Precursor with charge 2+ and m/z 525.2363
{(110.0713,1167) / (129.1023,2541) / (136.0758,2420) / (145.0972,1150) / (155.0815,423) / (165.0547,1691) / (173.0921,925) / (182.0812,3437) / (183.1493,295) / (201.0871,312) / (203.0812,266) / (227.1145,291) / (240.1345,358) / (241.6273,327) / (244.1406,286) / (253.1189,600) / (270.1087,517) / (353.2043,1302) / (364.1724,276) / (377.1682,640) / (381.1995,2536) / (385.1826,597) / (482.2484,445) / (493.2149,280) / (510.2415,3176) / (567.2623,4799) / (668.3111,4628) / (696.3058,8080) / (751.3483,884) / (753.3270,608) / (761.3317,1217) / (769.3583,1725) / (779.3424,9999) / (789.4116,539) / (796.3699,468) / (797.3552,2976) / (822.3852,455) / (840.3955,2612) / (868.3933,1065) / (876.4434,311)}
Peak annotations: Imm-H (110.0713); Imm-Y (136.0758); internal TA-CO (145.0972); internal TA-H2O (155.0815); internal TA (173.0921); y1 (182.0812); b2-NH3 (227.1145); b2 (244.1406); y2 (253.1189); a3 (353.2043); b3-NH3 (364.1724); b3 (381.1995); a4 (482.2484); b4-NH3 (493.2149); b4 (510.2415); b5 (567.2623); a6 (668.3111); b6 (696.3058); a7 (769.3583); b7-H2O (779.3424); b7 (797.3552); a8 (840.3955); b8 (868.3933)
Likeliest peptide: RSHEGETAY (99%)
Modified residues: none | Formula: C43H64N14O17 | Precursor mass error: +0.6 ppm | Matched intensity: 82% | Bonds covered: 7 of 8 | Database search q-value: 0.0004 | From protein: Serine/arginine-rich splicing factor 1 (SRSF1, Q07955) | Protein positions: 181-189 | Observed mass: 1048.458 Da

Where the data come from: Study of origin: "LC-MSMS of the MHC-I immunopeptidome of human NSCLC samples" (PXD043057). The biological material was derived from Homo sapiens. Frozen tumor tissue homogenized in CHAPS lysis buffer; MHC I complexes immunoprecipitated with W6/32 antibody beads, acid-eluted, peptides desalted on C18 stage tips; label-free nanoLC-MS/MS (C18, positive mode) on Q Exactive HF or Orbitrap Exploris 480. Recorded for this sample: material: lung tumor tissue; clinical group: non-small cell lung carcinoma; extract: MHC class I immunoprecipitation (W6/32), eluted peptides. The peptides were not produced by a protease digestion step.